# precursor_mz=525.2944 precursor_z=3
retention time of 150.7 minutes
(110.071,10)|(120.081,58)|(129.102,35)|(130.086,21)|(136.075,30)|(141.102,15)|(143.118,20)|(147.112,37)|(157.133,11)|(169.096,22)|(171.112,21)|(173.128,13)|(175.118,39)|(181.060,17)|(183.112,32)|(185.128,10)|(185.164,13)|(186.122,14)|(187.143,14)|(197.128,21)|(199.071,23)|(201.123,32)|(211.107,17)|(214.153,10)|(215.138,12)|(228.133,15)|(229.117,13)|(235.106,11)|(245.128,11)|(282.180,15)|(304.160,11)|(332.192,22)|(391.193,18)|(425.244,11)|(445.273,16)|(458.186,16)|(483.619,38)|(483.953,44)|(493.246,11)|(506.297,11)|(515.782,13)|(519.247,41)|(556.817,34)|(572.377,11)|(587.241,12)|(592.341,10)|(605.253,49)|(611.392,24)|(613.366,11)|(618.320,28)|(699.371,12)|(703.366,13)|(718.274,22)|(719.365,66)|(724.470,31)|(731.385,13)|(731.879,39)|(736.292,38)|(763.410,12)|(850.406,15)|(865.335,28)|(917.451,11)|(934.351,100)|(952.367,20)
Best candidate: [+57.0215]-IKLAQLMTVQSER
Certainty: moderate
Could also be: IK[+57.0215]LAQLMTVQSER - very weak
Too few site-determining ions to place the modification firmly.
Measured neutral mass: 1572.861 Da
Peak assignments under the best match:
| m/z | ion |
|---|---|
| 175.12 | y1 |
| 304.16 | y2 |
| 391.19 | y3 |
| 519.25 | y4 |
| 618.32 | y5 |
| 719.37 | y6 |
| 850.41 | y7 |
| 171.11 | b1 |
| 611.39 | b5 |
| 724.47 | b6 |
| 592.34 | b10^2 |
| 282.18 | b2-17 |
| 141.10 | b2-18^2 |
| 143.12 | a1 |

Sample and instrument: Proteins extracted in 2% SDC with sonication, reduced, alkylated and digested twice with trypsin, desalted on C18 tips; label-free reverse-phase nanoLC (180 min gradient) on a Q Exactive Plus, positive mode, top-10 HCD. The sample: organism: Synechococcus; treatment: cyanophage infection. Protease used: trypsin. Ion dissociation was performed by HCD.